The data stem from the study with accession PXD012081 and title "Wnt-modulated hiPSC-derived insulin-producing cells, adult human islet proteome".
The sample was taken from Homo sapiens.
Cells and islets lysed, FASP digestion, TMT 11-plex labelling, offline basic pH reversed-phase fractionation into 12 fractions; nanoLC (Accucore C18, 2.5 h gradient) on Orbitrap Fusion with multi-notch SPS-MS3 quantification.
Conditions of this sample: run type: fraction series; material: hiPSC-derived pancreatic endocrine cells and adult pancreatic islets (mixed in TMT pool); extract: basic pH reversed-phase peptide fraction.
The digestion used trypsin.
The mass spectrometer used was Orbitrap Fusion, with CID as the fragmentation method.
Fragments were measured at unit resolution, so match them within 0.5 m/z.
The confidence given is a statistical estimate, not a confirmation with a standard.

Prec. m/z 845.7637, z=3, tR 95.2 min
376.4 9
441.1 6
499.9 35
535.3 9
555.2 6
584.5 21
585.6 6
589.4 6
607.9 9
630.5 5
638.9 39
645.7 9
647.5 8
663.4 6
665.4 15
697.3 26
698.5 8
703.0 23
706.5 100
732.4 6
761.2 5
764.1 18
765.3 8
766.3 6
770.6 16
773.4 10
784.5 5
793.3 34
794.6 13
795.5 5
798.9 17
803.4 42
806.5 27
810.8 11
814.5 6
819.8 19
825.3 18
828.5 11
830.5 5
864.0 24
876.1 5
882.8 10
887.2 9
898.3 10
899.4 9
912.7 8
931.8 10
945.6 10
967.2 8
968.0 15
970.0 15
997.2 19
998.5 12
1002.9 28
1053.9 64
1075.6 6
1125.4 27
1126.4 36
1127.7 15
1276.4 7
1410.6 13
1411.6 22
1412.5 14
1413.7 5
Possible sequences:
1. [TMT6plex]-GALILSNVQPSDTM[Oxidation]VTQC[Carbamidomethyl]EAR, 0.90
Modified residues: a TMT 6/10/11-plex tag on the N-terminus, oxidation on M14 and carbamidomethylation on C18 | Molecular formula: C102[13C]4H180N29[15N]O37S2 | Precursor error: +0.8 ppm | Explained intensity: 14% | Cleavages seen: 5 of 20 | Protein: Neural cell adhesion molecule L1 (L1CAM, P32004) | Protein's organism: Homo sapiens | Order not fixed by the main ion series: G1-L5, V8-Q9, P10-V15, T16-R21
Fragment matches: 764.1 is y6 | 1410.6 is y12 | 819.8 is y14^2 | 876.1 is y15^2 | 697.3 is b5 | 784.5 is b6 | 898.3 is b7 | 967.2 is y17-H2O^2 | 1125.4 is b9 or y20^2 | 698.5 is b5 13C | 765.3 is y6 13C